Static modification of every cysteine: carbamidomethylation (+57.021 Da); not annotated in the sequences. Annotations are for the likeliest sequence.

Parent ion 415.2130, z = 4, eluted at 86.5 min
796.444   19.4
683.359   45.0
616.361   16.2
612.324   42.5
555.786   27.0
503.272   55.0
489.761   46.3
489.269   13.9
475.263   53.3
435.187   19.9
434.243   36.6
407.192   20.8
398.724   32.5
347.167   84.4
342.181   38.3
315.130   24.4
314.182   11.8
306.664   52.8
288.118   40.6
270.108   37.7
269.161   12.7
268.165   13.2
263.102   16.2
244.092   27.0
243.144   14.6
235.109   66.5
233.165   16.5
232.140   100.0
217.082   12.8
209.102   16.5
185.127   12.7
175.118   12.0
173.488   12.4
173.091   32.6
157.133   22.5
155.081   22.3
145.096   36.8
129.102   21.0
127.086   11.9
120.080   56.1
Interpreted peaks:
mz,ion
175.118,y1 +R
232.140,y2 +G
347.167,y3 +N(deam)
475.263,y4 +K
612.324,y5 +H
306.664,y5²⁺
683.359,y6 +A
342.181,y6²⁺
796.444,y7 +L
398.724,y7²⁺
434.243,y8²⁺ +A
555.786,y10²⁺ +DQ
173.091,b2 +AT
288.118,b3 +D
435.187,b4 +F
489.761,y9-NH3²⁺
155.081,b2-H2O
270.108,b3-H2O
145.096,a2
407.192,a4
157.133,int. AL-CO
185.127,int. AL
209.102,int. AH
217.082,int. TD
235.109,int. DF-CO
244.092,int. DQ
263.102,int. DF
315.130,int. DQA
120.080,Imm-F
Candidate sequences:
1. ATDFIDQALAHKN(deam)GR 99%
Mods: deamidation on N13 | Calculated monoisotopic mass: 1656.8220 Da | Explained intensity: 84% | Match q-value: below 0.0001 | Protein match: Dual specificity protein phosphatase 3 (Dusp3, Q9D7X3) | Position in protein: 105-119 | Species: Mus musculus

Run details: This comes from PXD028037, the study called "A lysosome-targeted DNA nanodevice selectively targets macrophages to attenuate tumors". The sample material stems from Mus musculus. Protein digestion was performed with trypsin. Precursors were fragmented using HCD; instrument: Orbitrap Fusion Lumos.